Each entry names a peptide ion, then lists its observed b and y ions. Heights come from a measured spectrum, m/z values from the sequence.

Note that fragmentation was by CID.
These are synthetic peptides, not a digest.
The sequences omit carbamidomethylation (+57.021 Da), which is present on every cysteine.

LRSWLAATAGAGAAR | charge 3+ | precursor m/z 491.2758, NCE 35
159.100 1 y3^2
175.119 2 y1
223.130 1 y5^2
246.156 6 y2
251.640 1 y6^2
270.192 1 b2
272.156 1 b4^2
287.159 3 y7^2
317.193 10 y3
328.698 2 b5^2
337.683 8 y8^2
357.224 1 b3
364.216 16 b6^2
373.201 4 y9^2
374.215 60 y4
399.735 17 b7^2
408.720 2 y10^2
445.252 18 y5
450.259 27 b8^2
465.262 1 y11^2
485.777 38 b9^2
502.273 100 y6
514.288 14 b10^2
543.304 2 b4
549.806 56 b11^2
558.301 1 y12^2
573.310 16 y7
578.317 20 b12^2
613.836 8 b13^2
649.354 7 b14^2
656.388 3 b5
674.358 6 y8
727.425 9 b6
745.395 2 y9
798.462 7 b7
816.432 1 y10
899.510 2 b8
970.547 1 b9
1027.568 1 b10

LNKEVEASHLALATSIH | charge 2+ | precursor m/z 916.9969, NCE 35
269.161 5 y2
356.193 26 y3
356.229 26 b3
413.245 2 y8^2
457.241 36 y4
485.272 25 b4
525.291 1 y10^2
528.278 55 y5
560.809 1 y11^2
561.301 1 b10^2
584.340 22 b5
596.820 7 b11^2
625.330 4 y12^2
641.362 51 y6
653.362 10 b12^2
674.865 4 y13^2
688.880 17 b13^2
712.399 61 y7
713.383 42 b6
739.386 30 y14^2
739.404 30 b14^2
782.920 31 b15^2
784.420 41 b7
803.433 51 y15^2
825.483 52 y8
839.462 83 b16^2
860.455 26 y16^2
871.452 33 b8
962.542 53 y9
1008.511 34 b9
1049.574 74 y10
1120.611 68 y11
1121.595 99 b10
1192.632 75 b11
1249.654 78 y12
1305.716 100 b12
1348.722 47 y13
1376.753 80 b13
1477.765 72 y14
1477.801 72 b14
1564.833 20 b15
1605.859 1 y15
1677.917 79 b16

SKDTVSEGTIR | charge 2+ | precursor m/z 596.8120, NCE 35
175.119 2 y1
216.134 15 b2
266.142 1 b5^2
288.161 3 y5^2
288.203 3 y2
309.658 1 b6^2
331.161 16 b3
374.180 1 b7^2
381.211 1 y7^2
389.251 4 y3
402.690 3 b8^2
432.209 8 b4
446.272 28 y4
453.214 2 b9^2
489.249 2 y9^2
509.756 2 b10^2
531.277 34 b5
553.296 13 y10^2
575.315 28 y5
618.309 5 b6
662.347 100 y6
747.352 10 b7
761.415 33 y7
804.373 17 b8
862.463 44 y8
905.421 3 b9
977.490 82 y9
1018.505 6 b10
1105.585 1 y10

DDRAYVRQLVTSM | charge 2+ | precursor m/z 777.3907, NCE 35
231.061 1 b2
237.090 1 y2
338.138 1 y3
387.162 1 b3
437.206 1 y4
438.720 1 b7^2
458.199 1 b4
467.263 1 y8^2
502.749 1 b8^2
550.291 1 y5
559.291 2 b9^2
584.313 1 y10^2
608.825 2 b10^2
621.263 1 b5
659.349 2 b11^2
662.364 56 y11^2
678.349 1 y6
702.865 3 b12^2
719.877 100 y12^2
720.331 100 b6
834.450 2 y7
876.432 1 b7
933.519 1 y8
1004.491 1 b8
1096.582 2 y9
1117.575 1 b9
1167.619 4 y10
1216.643 1 b10
1323.720 1 y11
1404.723 1 b12
1438.747 1 y12

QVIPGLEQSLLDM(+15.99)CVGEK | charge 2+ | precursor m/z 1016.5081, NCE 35
333.177 1 y3
341.218 2 b3
432.245 1 y4
438.271 1 b4
495.293 1 b5
540.757 1 y9^2
584.273 1 y10^2
592.276 1 y5
608.377 1 b6
648.302 1 y11^2
712.823 1 y12^2
737.419 1 b7
739.311 5 y6
769.365 1 y13^2
797.876 1 y14^2
846.403 100 y15^2
854.338 7 y7
865.478 1 b8
902.945 21 y16^2
952.479 1 y17^2
952.510 1 b9
967.422 6 y8
1065.594 2 b10
1080.506 2 y9
1167.538 4 y10
1178.678 2 b11
1293.705 2 b12
1295.597 3 y11
1424.640 4 y12
1440.740 1 b13
1537.724 1 y13
1594.745 1 y14
1600.771 1 b14
1691.798 14 y15
1699.839 1 b15
1756.861 1 b16
1804.882 1 y16
1885.903 1 b17
1903.950 1 y17

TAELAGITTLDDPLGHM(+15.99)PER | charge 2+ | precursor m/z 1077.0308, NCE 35
302.135 1 b3
401.214 8 y3
415.219 2 b4
486.256 4 b5
543.277 7 b6
548.250 8 y4
648.306 1 y11^2
656.361 13 b7
685.309 4 y5
742.330 11 y6
749.354 5 y13^2
757.409 6 b8
803.410 2 b16^2
805.896 3 y14^2
834.406 6 y15^2
855.414 3 y7
858.457 5 b9
869.925 6 y16^2
925.454 3 b18^2
926.467 15 y17^2
952.467 100 y8
971.541 7 b10
989.975 1 b19^2
990.988 11 y18^2
1026.507 4 y19^2
1067.494 30 y9
1086.568 4 b11
1182.521 26 y10
1201.595 21 b12
1295.605 14 y11
1396.653 17 y12
1411.731 3 b14
1468.753 1 b15
1497.700 34 y13
1605.812 12 b16
1610.784 4 y14
1667.806 10 y15
1738.843 2 y16
1752.847 11 b17
1851.927 1 y17
1978.943 3 b19
1980.969 2 y18

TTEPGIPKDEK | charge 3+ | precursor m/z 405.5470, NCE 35
138.581 1 y2^2
147.113 3 y1
196.095 1 y3^2
203.103 35 b2
260.142 2 y4^2
276.155 84 y2
308.669 13 y5^2
332.145 6 b3
365.211 1 y6^2
391.182 7 y3
393.721 38 y7^2
412.729 1 b8^2
429.198 1 b4
442.248 57 y8^2
470.243 77 b9^2
486.219 4 b5
506.769 100 y9^2
534.764 5 b10^2
557.293 40 y10^2
599.304 7 b6
616.330 11 y5
696.356 1 b7
786.436 1 y7
824.451 1 b8
883.488 1 y8

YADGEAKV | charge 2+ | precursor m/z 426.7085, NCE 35
235.108 36 b2
246.181 3 y2
252.145 1 y5^2
309.658 1 y6^2
317.218 12 y3
345.177 1 y7^2
350.135 12 b3
368.169 6 b7^2
407.156 1 b4
446.261 2 y4
503.282 17 y5
536.199 6 b5
607.236 6 b6
618.309 100 y6
689.346 14 y7
735.331 13 b7

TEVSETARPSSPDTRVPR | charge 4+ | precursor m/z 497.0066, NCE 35
175.119 5 y1
176.452 1 y4^3
186.124 1 y3^2
210.134 1 y5^3
231.098 47 b2
272.172 1 y2
314.698 100 y5^2
330.166 8 b3
371.200 2 y10^3
371.240 2 y3
372.212 1 y6^2
417.198 3 b4
420.738 1 y7^2
423.234 1 y11^3
437.717 4 b8^2
464.254 1 y8^2
480.595 10 y13^3
486.243 6 b9^2
507.770 1 y9^2
523.609 8 y14^3
527.341 1 y4
529.759 6 b10^2
538.929 1 b15^3
546.241 3 b5
552.620 39 y15^3
556.296 5 y10^2
571.952 2 b16^3
573.275 3 b11^2
585.643 3 y16^3
604.302 2 b17^3
634.347 1 y11^2
647.288 1 b6
679.315 17 b13^2
718.325 2 b7
720.389 1 y13^2
743.416 1 y6
828.427 1 y15^2
840.469 1 y7
857.424 1 b16^2
874.427 6 b8
942.482 1 y17^2
1058.511 1 b10
1145.543 1 b11

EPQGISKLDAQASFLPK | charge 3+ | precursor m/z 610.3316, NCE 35
227.103 1 b2
244.166 8 y2
296.179 1 y5^2
331.697 1 y6^2
355.161 1 b3
357.250 4 y3
395.727 4 y7^2
412.183 1 b4
427.243 1 b8^2
431.245 5 y8^2
484.756 1 b9^2
488.759 2 y9^2
504.318 4 y4
520.275 2 b10^2
525.267 1 b5
545.301 2 y10^2
584.304 1 b11^2
591.350 44 y5
612.299 1 b6
619.822 1 b12^2
652.864 100 y12^2
662.387 28 y6
663.338 8 b13^2
709.406 7 y13^2
736.873 1 b14^2
737.917 22 y14^2
740.394 1 b7
790.446 11 y7
793.415 5 b15^2
801.946 4 y15^2
841.941 2 b16^2
850.473 2 y16^2
853.478 1 b8
861.483 5 y8
968.505 1 b9
976.510 4 y9
1039.542 1 b10
1089.594 1 y10
1238.638 1 b12

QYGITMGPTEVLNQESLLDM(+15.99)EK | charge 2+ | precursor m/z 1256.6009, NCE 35
423.191 24 y3
462.235 5 b4
538.218 41 y4
563.282 9 b5
651.302 41 y5
668.327 1 y11^2
694.323 12 b6
751.344 7 b7
764.386 19 y6
782.382 2 y13^2
848.397 1 b8
851.418 60 y7
881.432 11 y15^2
949.445 4 b9
980.461 38 y8
1025.987 14 y18^2
1078.487 12 b10
1108.519 30 y9
1177.556 17 b11
1192.572 13 y21^2
1222.562 100 y10
1290.640 10 b12
1335.646 75 y11
1404.683 5 b13
1434.714 41 y12
1532.741 6 b14
1563.757 16 y13
1661.784 10 b15
1664.805 3 y14
1748.816 2 b16
1761.858 30 y15
1818.879 67 y16
1861.900 4 b17
1949.919 10 y17
1974.984 3 b18

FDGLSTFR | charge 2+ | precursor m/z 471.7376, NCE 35
175.119 2 y1
263.103 33 b2
320.124 11 b3
322.187 5 y2
340.690 1 y6^2
398.203 1 y7^2
423.235 16 y3
433.208 25 b4
510.267 100 y4
520.240 3 b5
621.288 1 b6
623.351 6 y5
680.373 74 y6
768.356 1 b7
795.400 9 y7

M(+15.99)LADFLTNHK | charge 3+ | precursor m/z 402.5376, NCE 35
147.113 2 y1
250.135 16 y4^2
261.127 14 b2
284.172 4 y2
306.677 10 y5^2
332.164 3 b3
380.211 87 y6^2
398.215 1 y3
437.725 16 y7^2
447.191 21 b4
473.243 100 y8^2
499.262 35 y4
529.785 45 y9^2
530.250 45 b9^2
594.259 21 b5
612.346 2 y5
707.343 3 b6
759.415 1 y6
808.391 1 b7
874.442 1 y7
922.434 1 b8

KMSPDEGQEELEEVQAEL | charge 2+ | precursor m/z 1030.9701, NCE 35
332.182 1 y3
347.175 3 b3
444.228 1 b4
460.240 12 y4
559.254 10 b5
559.309 10 y5
566.235 1 b10^2
622.777 1 b11^2
687.298 3 b12^2
688.297 12 b6
688.351 12 y6
745.319 3 b7
751.819 9 b13^2
801.354 14 b14^2
817.394 7 y7
865.383 25 b15^2
873.377 9 b8
900.901 67 b16^2
930.478 8 y8
965.423 100 b17^2
1002.420 10 b9
1059.520 3 y9
1131.462 13 b10
1188.563 3 y10
1244.546 21 b11
1316.622 1 y11
1373.589 26 b12
1373.643 26 y12
1502.631 18 b13
1502.686 18 y13
1601.700 37 b14
1617.713 1 y14
1714.765 5 y15
1729.759 6 b15
1800.796 2 b16
1801.797 5 y16
1929.838 1 b17
1932.838 1 y17